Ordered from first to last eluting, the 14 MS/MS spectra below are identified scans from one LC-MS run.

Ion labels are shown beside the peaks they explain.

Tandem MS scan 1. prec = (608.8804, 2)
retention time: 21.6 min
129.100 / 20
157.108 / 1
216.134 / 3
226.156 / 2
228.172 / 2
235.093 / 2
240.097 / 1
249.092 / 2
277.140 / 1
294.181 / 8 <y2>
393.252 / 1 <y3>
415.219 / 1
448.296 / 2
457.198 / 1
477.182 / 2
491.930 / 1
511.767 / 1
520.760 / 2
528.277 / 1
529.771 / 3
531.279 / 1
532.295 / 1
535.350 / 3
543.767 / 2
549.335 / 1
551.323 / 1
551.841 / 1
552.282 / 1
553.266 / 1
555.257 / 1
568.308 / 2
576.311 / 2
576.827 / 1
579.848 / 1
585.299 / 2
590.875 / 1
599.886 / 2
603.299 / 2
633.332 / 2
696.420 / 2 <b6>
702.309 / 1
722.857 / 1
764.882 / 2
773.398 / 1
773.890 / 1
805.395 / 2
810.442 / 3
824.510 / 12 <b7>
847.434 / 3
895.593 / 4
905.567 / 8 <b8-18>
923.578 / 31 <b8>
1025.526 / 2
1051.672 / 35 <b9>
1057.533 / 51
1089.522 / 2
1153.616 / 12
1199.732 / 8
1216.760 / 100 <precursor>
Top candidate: RPNSKIKVKF (90%)
From protein: DNA-dependent metalloprotease SPRTN (SPRTN, Q9H040)
Protein positions: 295-304
Observed mass: 1215.746 Da

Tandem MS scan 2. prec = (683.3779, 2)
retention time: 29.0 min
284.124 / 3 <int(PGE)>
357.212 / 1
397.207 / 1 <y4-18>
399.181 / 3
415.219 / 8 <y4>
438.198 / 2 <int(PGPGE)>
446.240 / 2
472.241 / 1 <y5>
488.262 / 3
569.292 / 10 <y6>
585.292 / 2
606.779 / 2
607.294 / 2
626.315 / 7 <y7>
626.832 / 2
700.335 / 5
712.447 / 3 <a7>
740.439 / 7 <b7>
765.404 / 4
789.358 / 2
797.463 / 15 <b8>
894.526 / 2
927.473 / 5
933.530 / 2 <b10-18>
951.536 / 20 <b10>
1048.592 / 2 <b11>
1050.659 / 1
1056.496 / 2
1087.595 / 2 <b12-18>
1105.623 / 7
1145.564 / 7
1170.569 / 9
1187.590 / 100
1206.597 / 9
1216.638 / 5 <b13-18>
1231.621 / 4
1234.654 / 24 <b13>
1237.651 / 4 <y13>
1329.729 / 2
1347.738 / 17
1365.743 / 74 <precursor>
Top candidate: KPRASSLGPGPGEL (99%)
From protein: Elongin BC and Polycomb repressive complex 2-associated protein (EPOP, A6NHQ4)
Protein positions: 50-63
Observed mass: 1364.741 Da

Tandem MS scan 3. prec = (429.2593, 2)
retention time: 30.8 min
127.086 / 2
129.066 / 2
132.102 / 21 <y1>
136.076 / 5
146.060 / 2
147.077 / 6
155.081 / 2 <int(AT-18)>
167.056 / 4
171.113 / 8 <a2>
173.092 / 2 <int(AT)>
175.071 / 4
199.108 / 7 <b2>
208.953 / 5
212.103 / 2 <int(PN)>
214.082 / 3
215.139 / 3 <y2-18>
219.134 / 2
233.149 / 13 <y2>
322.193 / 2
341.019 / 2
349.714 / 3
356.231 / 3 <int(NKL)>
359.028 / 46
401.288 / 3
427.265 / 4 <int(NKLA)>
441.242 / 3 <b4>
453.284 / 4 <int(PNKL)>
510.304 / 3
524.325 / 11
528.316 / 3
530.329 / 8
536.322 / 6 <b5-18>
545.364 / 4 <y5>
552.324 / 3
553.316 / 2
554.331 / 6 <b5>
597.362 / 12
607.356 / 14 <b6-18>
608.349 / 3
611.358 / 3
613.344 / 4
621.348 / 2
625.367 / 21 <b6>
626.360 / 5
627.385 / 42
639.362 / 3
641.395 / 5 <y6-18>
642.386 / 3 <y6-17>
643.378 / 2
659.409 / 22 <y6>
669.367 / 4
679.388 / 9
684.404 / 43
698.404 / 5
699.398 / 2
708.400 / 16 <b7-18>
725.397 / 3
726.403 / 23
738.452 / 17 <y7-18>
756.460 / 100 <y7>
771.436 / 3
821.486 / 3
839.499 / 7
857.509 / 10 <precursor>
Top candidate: TPNKLATL (99%)
From protein: Elongation factor-like GTPase 1 (EFL1, Q7Z2Z2)
Protein positions: 744-751
Observed mass: 856.504 Da

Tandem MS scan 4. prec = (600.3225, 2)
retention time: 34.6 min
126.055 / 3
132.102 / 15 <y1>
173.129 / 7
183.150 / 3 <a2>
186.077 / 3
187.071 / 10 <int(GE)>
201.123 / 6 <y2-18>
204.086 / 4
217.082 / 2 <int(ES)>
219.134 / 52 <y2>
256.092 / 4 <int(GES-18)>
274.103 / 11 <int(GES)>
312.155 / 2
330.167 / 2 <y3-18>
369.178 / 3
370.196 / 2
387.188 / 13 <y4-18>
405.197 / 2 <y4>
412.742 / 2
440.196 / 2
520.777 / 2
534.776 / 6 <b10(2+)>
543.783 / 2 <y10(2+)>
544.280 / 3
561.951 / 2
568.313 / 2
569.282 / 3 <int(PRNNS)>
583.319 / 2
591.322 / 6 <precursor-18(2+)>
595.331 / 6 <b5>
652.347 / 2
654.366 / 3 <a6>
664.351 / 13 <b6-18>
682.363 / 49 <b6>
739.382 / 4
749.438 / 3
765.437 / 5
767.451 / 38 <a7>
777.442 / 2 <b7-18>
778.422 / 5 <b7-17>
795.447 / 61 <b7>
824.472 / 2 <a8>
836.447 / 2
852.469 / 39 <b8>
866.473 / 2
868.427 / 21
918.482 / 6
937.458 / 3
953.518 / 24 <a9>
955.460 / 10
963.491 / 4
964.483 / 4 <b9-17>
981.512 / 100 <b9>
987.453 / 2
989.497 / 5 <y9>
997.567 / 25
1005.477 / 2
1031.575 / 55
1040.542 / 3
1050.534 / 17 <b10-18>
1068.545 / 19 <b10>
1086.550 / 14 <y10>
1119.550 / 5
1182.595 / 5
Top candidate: LPRNNSIGESL (99%)
From protein: Transmembrane protein 200A (TMEM200A, Q86VY9)
Protein positions: 345-355
Observed mass: 1198.630 Da

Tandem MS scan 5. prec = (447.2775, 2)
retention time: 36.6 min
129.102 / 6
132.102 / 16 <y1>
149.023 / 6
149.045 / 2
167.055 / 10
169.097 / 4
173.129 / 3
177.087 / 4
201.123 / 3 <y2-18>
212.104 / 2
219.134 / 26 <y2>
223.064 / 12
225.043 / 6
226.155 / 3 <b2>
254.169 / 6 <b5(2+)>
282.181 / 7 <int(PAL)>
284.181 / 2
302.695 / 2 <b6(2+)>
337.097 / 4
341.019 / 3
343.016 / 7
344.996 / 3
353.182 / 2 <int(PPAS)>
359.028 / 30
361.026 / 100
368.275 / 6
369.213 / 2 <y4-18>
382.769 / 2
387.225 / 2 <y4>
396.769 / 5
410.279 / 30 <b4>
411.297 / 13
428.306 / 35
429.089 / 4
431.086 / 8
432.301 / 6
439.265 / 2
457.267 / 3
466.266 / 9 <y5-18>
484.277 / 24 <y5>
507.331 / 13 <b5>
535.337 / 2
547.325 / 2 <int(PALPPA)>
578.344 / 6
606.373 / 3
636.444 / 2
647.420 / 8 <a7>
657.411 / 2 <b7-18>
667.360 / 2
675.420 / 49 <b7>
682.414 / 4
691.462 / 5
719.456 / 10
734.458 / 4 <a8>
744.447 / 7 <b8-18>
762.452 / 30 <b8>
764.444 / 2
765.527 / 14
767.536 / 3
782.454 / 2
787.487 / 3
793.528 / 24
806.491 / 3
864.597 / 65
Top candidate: KPALPPASL (99%)
From protein: PHD and RING finger domain-containing protein 1 (PHRF1, Q9P1Y6)
Protein positions: 1306-1314
Observed mass: 892.540 Da

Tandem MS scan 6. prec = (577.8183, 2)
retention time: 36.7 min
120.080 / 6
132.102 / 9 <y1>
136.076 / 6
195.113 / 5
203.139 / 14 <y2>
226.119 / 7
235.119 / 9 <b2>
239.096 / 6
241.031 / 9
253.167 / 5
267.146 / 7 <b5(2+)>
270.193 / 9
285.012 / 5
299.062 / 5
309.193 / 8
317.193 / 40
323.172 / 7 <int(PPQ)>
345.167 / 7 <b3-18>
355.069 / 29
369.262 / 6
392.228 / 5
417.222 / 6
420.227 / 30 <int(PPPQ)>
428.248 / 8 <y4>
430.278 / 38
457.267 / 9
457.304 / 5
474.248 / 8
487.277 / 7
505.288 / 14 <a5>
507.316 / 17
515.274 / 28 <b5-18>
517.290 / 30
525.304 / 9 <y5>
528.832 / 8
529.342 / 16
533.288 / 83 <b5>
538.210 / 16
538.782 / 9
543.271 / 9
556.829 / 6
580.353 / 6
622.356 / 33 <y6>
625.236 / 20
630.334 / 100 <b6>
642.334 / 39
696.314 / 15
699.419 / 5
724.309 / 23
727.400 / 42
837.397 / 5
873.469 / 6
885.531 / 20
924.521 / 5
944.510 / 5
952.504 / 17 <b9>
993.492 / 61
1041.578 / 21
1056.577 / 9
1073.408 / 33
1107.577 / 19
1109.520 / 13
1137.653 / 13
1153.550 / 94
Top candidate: HPQGIPPPQAL (99%)
From protein: Protein FAM222B (FAM222B, Q8WU58)
Protein positions: 174-184
Observed mass: 1153.622 Da

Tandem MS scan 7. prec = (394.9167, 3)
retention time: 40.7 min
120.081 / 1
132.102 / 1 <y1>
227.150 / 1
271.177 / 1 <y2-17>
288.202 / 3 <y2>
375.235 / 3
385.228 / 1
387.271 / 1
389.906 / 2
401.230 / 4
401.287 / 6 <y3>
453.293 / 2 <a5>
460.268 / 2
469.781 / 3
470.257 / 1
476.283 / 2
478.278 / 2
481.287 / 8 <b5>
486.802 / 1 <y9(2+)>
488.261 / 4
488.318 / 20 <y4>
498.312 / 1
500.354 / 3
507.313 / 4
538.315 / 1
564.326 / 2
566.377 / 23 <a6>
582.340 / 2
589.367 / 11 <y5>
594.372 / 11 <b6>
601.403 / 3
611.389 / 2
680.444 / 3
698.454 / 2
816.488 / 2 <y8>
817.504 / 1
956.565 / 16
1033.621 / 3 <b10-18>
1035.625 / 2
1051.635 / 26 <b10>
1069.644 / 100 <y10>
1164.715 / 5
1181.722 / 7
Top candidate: LPRGGLTSIRL (99%)
From protein: DENN domain-containing protein 3 (DENND3, A2RUS2)
Protein positions: 1029-1039
Observed mass: 1181.728 Da

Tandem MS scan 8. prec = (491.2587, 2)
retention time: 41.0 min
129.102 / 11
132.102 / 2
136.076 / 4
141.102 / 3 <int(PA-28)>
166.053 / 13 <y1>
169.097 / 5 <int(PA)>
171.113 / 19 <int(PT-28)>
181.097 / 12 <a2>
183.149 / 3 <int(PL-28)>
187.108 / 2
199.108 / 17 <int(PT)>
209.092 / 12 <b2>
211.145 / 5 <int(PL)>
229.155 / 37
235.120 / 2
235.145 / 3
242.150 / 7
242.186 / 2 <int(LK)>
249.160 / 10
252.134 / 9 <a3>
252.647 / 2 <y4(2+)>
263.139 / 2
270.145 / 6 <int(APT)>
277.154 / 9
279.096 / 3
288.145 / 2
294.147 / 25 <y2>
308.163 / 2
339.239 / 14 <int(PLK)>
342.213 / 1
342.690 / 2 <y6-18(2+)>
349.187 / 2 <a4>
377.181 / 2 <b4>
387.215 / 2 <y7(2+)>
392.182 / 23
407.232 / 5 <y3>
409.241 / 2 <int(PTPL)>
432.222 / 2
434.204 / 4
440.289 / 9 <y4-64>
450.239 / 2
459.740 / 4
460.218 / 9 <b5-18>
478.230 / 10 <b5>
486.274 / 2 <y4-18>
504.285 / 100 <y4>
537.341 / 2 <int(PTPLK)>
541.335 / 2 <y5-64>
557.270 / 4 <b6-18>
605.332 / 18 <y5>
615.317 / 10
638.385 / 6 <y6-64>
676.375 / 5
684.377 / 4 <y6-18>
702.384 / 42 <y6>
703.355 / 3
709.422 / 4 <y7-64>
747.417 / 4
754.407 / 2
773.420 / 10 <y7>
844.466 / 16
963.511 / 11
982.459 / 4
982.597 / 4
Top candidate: (-17.03)-QPAPTPLKM(+15.99) (99%)
From protein: Sterol regulatory element-binding protein 1 (SREBF1, P36956)
Protein positions: 101-109
Observed mass: 980.503 Da

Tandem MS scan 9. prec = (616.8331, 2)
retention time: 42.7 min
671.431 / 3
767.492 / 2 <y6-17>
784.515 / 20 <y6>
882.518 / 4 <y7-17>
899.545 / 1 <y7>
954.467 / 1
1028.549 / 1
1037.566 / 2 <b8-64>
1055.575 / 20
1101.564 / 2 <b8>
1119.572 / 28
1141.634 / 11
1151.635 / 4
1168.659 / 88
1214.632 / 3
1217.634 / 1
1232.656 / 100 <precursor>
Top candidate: M(+15.99)WDQRLVRL (90%)
From protein: Rho GTPase-activating protein 11A (ARHGAP11A, Q6P4F7)
Protein positions: 1-9
Observed mass: 1231.652 Da

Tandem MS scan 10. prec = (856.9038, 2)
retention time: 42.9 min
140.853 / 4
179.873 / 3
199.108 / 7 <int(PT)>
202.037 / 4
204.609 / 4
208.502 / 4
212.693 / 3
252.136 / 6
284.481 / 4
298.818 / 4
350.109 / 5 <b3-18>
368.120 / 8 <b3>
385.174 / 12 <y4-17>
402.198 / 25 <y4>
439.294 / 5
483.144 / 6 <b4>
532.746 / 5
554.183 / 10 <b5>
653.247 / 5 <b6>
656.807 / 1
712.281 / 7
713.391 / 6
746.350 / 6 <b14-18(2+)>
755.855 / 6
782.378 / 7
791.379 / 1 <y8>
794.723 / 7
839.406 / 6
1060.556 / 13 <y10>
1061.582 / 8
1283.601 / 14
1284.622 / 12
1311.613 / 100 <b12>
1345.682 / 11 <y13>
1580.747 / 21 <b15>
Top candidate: DDHDAVLRFNGAPTAN (90%)
From protein: Beta-galactoside alpha-2,6-sialyltransferase 1 (ST6GAL1, P15907)
Protein positions: 203-218
Observed mass: 1711.793 Da

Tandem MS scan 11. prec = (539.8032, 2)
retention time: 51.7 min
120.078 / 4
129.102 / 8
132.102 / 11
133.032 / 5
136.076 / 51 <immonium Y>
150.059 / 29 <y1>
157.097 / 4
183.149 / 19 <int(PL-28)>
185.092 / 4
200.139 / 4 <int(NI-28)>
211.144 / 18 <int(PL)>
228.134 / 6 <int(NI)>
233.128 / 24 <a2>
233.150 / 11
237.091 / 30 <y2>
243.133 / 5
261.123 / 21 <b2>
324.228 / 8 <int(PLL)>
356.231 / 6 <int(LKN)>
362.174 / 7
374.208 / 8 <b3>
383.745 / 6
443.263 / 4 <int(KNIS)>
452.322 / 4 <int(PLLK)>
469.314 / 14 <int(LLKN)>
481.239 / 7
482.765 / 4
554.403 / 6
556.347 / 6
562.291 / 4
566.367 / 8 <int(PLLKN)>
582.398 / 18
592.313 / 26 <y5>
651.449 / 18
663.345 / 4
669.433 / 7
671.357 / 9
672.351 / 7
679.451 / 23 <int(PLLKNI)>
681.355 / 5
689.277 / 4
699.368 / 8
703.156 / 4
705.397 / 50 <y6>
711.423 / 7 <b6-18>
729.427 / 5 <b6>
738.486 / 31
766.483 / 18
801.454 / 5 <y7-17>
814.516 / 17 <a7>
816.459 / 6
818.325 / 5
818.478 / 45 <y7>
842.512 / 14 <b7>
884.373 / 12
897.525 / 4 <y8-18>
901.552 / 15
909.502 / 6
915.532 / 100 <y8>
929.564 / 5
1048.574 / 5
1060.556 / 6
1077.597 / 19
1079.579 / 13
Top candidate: YPLLKNISM (99%)
From protein: Protein unc-13 homolog C (UNC13C, Q8NB66)
Protein positions: 2169-2177
Observed mass: 1077.592 Da

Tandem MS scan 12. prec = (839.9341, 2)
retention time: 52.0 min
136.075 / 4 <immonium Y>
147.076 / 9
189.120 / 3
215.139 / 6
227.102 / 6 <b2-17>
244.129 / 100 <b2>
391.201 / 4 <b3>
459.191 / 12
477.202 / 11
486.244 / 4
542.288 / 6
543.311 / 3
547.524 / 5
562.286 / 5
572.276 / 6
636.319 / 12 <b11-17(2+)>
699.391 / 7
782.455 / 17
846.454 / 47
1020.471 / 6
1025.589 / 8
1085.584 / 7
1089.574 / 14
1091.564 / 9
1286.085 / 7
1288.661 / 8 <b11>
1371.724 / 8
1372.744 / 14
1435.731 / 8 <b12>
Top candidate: KDFSYVHKVPSFQP (90%)
From protein: Mediator of RNA polymerase II transcription subunit 13-like (MED13L, Q71F56)
Protein positions: 930-943
Observed mass: 1677.854 Da

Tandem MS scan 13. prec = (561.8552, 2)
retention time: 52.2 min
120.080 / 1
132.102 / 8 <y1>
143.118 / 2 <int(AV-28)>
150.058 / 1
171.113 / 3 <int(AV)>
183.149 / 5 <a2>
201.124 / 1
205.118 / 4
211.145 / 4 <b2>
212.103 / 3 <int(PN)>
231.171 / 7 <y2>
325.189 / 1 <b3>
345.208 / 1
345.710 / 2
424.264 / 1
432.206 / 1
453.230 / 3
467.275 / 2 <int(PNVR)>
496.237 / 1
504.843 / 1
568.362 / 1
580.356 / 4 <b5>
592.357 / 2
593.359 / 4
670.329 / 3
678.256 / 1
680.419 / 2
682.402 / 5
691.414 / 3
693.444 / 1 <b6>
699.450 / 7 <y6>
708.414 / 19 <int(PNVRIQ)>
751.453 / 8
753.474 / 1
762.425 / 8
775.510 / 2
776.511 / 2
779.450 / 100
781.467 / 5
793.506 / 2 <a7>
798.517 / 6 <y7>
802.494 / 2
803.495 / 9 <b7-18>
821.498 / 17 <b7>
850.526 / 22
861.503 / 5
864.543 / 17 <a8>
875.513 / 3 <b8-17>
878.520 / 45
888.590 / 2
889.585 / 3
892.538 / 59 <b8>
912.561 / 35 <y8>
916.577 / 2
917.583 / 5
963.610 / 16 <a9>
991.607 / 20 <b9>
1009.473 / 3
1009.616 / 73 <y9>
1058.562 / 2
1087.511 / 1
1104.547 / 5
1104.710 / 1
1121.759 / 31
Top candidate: IPNVRIQAVL (99%)
From protein: Condensin complex subunit 3 (NCAPG, Q9BPX3)
Protein positions: 155-164
Observed mass: 1121.696 Da

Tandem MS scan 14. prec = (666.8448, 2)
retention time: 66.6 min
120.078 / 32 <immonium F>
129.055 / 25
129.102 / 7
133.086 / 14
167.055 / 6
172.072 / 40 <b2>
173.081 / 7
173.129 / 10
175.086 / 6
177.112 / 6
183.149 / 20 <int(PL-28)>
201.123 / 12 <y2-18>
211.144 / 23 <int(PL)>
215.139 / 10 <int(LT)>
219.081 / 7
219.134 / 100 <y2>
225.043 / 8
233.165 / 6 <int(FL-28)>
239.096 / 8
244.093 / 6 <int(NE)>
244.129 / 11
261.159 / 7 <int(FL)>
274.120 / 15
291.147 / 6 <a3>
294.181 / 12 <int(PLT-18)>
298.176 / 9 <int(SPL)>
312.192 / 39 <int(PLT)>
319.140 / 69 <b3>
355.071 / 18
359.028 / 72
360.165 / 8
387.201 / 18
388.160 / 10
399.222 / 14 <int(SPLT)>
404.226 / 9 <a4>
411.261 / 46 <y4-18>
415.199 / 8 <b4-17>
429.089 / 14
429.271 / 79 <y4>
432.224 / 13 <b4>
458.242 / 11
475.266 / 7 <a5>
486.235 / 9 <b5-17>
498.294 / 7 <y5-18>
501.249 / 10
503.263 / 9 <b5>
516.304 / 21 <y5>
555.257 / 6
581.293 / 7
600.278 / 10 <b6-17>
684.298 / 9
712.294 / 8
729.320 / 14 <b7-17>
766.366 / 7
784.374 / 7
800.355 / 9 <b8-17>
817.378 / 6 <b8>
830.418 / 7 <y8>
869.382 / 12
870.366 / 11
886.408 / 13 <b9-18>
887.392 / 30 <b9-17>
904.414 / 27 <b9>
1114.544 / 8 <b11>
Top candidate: GNFLANEASPLTV (99%)
From protein: V-type proton ATPase subunit d 1 (ATP6V0D1, P61421)
Protein positions: 55-67
Observed mass: 1331.675 Da

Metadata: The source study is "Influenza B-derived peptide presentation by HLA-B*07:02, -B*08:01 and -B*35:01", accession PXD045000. Sample: Homo sapiens. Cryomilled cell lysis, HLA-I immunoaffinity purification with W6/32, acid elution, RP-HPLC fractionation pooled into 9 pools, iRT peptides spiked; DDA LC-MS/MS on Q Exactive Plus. No protease was added before measurement.